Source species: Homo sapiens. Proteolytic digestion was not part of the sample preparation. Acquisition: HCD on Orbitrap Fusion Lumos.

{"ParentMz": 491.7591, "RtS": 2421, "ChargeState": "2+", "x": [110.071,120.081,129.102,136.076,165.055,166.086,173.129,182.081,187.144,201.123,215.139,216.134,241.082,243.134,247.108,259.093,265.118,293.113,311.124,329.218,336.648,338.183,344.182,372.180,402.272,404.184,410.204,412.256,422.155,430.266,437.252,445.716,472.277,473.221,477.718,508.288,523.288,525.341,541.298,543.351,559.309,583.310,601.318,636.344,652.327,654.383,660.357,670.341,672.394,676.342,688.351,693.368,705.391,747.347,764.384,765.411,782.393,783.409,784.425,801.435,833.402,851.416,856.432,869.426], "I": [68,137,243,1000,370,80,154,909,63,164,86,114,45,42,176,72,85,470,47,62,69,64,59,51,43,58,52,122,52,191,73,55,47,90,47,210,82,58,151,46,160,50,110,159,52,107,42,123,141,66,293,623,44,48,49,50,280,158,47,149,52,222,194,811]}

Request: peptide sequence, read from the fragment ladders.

The uncharged mass of the precursor at m/z 491.7591 (2+) is 981.504 Da.

Reading from the C-terminal end, the y series starts at water plus a proton (19.018):
y1 182.081: +163.063 = Y
y2 311.124: +129.043 = E
y? 782.393: +471.269 = a stretch of undetermined residues
y? 869.426: +87.033 = S
MH+ minus the last y ion: 113.08 = L/I

b series | from N-terminus | start H+ (1.007):
b2 201.123: +200.116 = tentatively L/I + S, or T + V, order unknown
b3 329.218: +128.095 = K
b4 430.266: +101.048 = T
b5 543.351: +113.085 = L/I
b6 672.394: +129.043 = E
b7 801.435: +129.041 = E
From the final b ion to the whole peptide (MH+ minus water): 163.07 = Y

The peptide assignment is ISKTIEEY, for which the calculated mass is 981.502 Da. The masses do not tell L from I, so that choice is not read from the ladders.

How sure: near certain, 99%
What each peak is: 136.076 = imm. Y, 173.129 = a2, 182.081 = y1, 187.144 = internal TI-CO, 201.123 = b2, 215.139 = internal TI, 216.134 = internal SK, 241.082 = internal EE-H2O, 243.134 = internal IE, 259.093 = internal EE, 293.113 = y2-H2O, 311.124 = y2, 329.218 = b3, 344.182 = internal TIE, 402.272 = a4, 412.256 = b4-H2O, 422.155 = y3-H2O, 430.266 = b4, 472.277 = internal KTIE, 473.221 = internal TIEE, 525.341 = b5-H2O, 543.351 = b5, 654.383 = b6-H2O, 672.394 = b6, 764.384 = y6-H2O, 782.393 = y6, 801.435 = b7, 851.416 = y7-H2O, 869.426 = y7
Apparently also in the isolation window: GAYGQAVRY (2+, m/z 492.75): 338.183 = y2, 437.252 = y3, 508.288 = y4, 636.344 = y5, 693.368 = y6, 856.432 = y7